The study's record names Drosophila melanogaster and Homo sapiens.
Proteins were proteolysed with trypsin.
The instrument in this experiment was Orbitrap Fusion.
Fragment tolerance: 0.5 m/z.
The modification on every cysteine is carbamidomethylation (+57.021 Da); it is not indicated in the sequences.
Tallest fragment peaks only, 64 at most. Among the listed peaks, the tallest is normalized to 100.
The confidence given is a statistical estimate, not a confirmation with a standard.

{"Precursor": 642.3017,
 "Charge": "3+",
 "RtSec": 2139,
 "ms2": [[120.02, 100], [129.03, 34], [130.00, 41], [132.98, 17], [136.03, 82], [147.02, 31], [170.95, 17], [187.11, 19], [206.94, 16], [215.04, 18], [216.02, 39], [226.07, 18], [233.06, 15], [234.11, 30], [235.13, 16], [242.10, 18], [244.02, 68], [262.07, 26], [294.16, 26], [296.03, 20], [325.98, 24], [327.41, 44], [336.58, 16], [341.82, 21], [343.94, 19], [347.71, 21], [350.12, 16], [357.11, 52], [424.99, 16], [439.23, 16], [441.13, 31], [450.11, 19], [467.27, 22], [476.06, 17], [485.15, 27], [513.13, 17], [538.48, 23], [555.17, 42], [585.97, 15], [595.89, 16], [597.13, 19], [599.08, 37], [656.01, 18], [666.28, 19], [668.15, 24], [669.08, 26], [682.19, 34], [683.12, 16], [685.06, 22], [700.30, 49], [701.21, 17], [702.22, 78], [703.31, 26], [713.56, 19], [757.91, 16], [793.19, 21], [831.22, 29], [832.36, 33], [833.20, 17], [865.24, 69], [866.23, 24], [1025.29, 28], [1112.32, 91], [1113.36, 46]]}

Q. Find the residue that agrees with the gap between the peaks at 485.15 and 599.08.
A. The gap is 113.93, which matches asparagine (N), residue mass 114.04.

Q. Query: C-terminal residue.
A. Lysine (K).

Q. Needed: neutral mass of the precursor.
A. In daltons, 1923.883, from (m/z − 1.00728) × 3.

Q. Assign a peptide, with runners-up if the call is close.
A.
1. NEIQNTLSCYFNFFK	very strong, 99%

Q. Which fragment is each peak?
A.
immonium F: 120.02
y8: 1112.32
immonium Y: 136.03
y5: 702.22
y6: 865.24
b2: 244.02
b3: 357.11
b6: 700.30
y8+i: 1113.36
y4: 555.17
y1-NH3: 130.00
a2: 216.02
b5: 599.08
b6-H2O: 682.19
y1-H2O: 129.03
y3: 441.13
y1: 147.02
y7: 1025.29
b4: 485.15
y2: 294.16
y5+i: 703.31
y6+i: 866.23
b2-H2O: 226.07
b6+i: 701.21
y7^2: 513.13
b6-H2O+i: 683.12

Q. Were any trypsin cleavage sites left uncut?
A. No missed sites.

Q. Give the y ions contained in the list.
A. y1, y2, y3, y4, y5, y6, y7 and y8.

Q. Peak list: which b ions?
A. b2, b3, b4, b5 and b6.